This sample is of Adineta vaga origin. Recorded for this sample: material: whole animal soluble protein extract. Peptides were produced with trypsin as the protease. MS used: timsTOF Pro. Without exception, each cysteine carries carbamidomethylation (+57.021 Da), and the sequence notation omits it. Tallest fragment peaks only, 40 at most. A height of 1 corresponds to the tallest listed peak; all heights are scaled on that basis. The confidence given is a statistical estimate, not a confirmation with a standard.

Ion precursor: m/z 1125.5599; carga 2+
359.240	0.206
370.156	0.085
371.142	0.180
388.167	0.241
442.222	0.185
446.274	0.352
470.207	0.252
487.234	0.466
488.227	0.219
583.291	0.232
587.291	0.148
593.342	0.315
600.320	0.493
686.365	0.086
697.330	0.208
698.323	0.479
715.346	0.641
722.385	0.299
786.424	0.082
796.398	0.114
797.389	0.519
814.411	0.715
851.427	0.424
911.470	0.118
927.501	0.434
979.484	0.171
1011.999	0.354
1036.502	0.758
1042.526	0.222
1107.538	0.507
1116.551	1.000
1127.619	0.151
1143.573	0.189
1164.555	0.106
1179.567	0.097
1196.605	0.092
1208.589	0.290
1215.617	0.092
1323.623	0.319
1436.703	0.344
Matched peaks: 359.240 -> y(3), 370.156 -> b(3)-H2O, 371.142 -> b(3)-NH3, 388.167 -> b(3), 446.274 -> y(4), 470.207 -> b(4)-NH3, 487.234 -> b(4), 583.291 -> b(5)-NH3, 593.342 -> y(5), 600.320 -> b(5), 697.330 -> b(6)-H2O, 698.323 -> b(6)-NH3, 715.346 -> b(6), 722.385 -> y(6), 786.424 -> a(7), 796.398 -> b(7)-H2O, 797.389 -> b(7)-NH3, 814.411 -> b(7), 851.427 -> y(7), 927.501 -> b(8), 979.484 -> y(8), 1011.999 -> y(18)++, 1036.502 -> y(9), 1042.526 -> b(9), 1107.538 -> y(10), 1116.551 -> prec-H2O++, 1143.573 -> b(10), 1196.605 -> b(11)-H2O, 1208.589 -> y(11), 1323.623 -> y(12), 1436.703 -> y(13)
Putative IDs:
  QVCVLDVLDTAGQEEFSALR - 99%
Mods: only the fixed ones; Formula: C96H156N26O34S; Share of listed intensity explained: 90%; Order taken from the database: Q1-V2, A18-R20